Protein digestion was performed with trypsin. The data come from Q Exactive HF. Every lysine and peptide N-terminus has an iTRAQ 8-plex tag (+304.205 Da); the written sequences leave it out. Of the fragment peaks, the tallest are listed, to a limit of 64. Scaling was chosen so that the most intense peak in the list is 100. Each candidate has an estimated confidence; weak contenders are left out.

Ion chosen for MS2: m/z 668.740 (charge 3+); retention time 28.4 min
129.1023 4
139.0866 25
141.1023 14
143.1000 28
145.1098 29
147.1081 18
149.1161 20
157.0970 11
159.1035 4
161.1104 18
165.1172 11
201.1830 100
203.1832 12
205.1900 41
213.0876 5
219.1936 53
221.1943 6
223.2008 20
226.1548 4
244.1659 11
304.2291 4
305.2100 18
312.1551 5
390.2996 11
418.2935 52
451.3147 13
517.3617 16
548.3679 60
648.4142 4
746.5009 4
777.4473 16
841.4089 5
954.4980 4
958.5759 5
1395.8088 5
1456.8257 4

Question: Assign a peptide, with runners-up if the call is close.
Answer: IVMELRPDVVPK - 99%

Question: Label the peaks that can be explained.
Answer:
whole tag: 305.21
internal PDV: 312.16
a1+: 390.30
b1+: 418.29
y1+: 451.31
b2+: 517.36
y2+: 548.37
y4+: 746.50
b4+: 777.45
y6+: 958.58
b10+: 1456.83

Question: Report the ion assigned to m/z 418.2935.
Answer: That peak, m/z 418.2935, is b1+: the first residue (I), charge 1+.